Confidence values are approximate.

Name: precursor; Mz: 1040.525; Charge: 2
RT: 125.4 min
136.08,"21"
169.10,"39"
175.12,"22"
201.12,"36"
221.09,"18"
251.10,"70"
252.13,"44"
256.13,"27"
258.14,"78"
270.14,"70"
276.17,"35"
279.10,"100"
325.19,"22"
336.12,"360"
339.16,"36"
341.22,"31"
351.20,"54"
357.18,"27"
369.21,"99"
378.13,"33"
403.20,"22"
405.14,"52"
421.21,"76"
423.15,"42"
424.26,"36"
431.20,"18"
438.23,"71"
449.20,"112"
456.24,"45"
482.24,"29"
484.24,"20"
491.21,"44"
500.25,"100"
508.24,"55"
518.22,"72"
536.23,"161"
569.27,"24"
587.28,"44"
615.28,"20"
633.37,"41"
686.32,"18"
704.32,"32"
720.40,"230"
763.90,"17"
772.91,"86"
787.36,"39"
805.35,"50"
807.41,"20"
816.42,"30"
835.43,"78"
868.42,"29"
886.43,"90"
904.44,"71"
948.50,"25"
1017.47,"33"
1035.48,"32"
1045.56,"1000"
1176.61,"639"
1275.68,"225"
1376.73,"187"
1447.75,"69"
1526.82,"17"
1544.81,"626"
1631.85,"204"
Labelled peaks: 175.12 [y1]; 276.17 [y2]; 633.37 [y5]; 720.40 [y6]; 835.43 [y7]; 1045.56 [y9]; 1176.61 [y10]; 1275.68 [y11]; 1376.73 [y12]; 1447.75 [y13]; 1544.81 [y14]; 772.91 [y14++]; 1631.85 [y15]; 816.42 [y15++]; 279.10 [b2]; 336.12 [b3]; 449.20 [b4]; 536.23 [b5]; 704.32 [b7]; 904.44 [b9]; 1035.48 [b10]; 763.90 [y14-H2O++]; 807.41 [y15-H2O++]; 518.22 [b5-H2O]; 615.28 [b6-H2O]; 787.36 [b8-H2O]; 886.43 [b9-H2O]; 1017.47 [b10-H2O]; 251.10 [a2]; 421.21 [a4]; 508.24 [a5]; 169.10 [int PA]; 201.12 [int LS]; 221.09 [int YG]; 252.13 [int PAT-H2O]; 256.13 [int SPA]; 258.14 [int GLS]; 270.14 [int PAT]; 357.18 [int SPAT]; 369.21 [int LSPA]; 500.25 [int PATVM]; 136.08 [imm. Y]
Match: DYGLSPATVMPIDSPFLTR (0.99)
PTMs: none; Calculated monoisotopic mass: 2079.0347 Da; Share of listed intensity explained: 88%; Bonds covered: 14 of 18; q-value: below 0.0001; Precursor neutral mass: 2079.035 Da; Order taken from the database: D1-Y2, P11-I12, P15-L17

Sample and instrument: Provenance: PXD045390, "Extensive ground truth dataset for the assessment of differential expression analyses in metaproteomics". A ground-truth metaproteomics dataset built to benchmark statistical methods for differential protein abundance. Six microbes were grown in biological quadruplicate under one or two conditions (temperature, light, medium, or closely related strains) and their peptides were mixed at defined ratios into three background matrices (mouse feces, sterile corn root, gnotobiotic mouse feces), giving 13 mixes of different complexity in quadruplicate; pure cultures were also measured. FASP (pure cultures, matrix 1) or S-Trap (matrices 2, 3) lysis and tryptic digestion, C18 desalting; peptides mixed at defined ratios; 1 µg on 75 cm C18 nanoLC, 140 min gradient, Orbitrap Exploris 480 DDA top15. Enzyme used for proteolysis: trypsin. Fragmentation by HCD; spectra measured on Orbitrap Exploris 480.